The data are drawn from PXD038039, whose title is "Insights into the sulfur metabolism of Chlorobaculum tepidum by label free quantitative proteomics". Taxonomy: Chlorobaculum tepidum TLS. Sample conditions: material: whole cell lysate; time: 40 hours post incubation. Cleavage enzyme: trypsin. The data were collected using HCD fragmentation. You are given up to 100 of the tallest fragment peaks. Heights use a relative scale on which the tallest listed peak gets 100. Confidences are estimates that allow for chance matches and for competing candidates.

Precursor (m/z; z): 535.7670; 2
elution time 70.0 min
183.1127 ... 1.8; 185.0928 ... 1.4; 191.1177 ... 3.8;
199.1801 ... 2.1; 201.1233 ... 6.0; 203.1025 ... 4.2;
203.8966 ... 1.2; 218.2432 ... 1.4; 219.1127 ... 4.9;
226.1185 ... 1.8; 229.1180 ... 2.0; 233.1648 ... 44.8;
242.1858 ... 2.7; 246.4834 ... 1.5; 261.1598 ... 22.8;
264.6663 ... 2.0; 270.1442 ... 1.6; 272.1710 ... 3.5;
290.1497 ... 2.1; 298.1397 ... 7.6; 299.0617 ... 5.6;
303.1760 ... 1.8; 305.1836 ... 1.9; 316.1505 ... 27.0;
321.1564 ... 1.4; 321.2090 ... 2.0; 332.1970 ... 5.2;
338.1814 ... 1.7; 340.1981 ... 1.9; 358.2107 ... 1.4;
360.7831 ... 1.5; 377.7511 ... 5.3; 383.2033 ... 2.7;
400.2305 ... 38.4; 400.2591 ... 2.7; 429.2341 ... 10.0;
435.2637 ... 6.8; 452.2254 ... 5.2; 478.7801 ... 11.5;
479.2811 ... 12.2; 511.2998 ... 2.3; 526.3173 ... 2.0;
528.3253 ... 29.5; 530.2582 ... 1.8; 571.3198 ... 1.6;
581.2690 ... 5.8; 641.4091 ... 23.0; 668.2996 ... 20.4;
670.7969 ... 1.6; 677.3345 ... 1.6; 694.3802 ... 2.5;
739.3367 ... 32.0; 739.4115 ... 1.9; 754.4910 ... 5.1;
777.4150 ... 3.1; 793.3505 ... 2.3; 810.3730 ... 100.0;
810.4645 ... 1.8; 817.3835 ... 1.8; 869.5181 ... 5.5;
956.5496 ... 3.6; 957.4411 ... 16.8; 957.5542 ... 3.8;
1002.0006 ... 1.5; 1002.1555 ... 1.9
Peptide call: LFAASENYR - 0.99
PTMs: none
Molecular formula: C48H71N13O15
Backbone bonds with an ion: 7 of 8
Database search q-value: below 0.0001
Protein: ExbB/TolQ family protein (CT0633, Q8KEQ3)
Organism: Chlorobaculum tepidum
Order not shown by the fragments: Y8-R9
Labelled peaks:
m/z 191.1177: FA-28 internal
m/z 219.1127: FA internal
m/z 233.1648: a2
m/z 261.1598: b2
m/z 290.1497: FAA internal
m/z 321.1564: y2-17
m/z 332.1970: b3
m/z 338.1814: y2
m/z 452.2254: y3
m/z 581.2690: y4
m/z 668.2996: y5
m/z 739.3367: y6
m/z 793.3505: y7-17
m/z 810.3730: y7
m/z 957.4411: y8